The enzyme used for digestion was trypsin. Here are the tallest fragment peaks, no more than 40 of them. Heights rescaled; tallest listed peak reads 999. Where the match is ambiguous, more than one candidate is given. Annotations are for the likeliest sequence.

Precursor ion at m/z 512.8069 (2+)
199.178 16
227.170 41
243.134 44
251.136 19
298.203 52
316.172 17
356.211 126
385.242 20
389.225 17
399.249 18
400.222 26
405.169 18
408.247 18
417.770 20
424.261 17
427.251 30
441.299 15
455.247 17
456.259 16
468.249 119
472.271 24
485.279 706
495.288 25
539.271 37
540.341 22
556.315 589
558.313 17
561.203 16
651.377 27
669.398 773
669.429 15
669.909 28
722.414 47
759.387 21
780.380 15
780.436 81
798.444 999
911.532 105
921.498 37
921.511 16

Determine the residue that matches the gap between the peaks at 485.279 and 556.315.
The residue matching the gap of 71.036 is alanine (A), residue mass 71.037.

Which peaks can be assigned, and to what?
485.279  y4
556.315  y5 +A
669.398  y6 +L
798.444  y7 +E
911.532  y8 +L
456.259  y8²⁺
227.170  b2 +LL
356.211  b3 +E
540.341  b5 +LA
468.249  y4-NH3
780.436  y7-H2O
199.178  a2
427.251  int LELA

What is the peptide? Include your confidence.
LLELAPNVR (confidence 0.99)

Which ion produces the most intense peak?
The ion y7 gives the peak at m/z 798.444; it corresponds to the last 7 residues (ELAPNVR), charge 1+.

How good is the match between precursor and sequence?
Theoretical m/z 512.8111; mass error -8.2 ppm.

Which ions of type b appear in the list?
b2, b3 and b5.

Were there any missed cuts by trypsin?
No, none.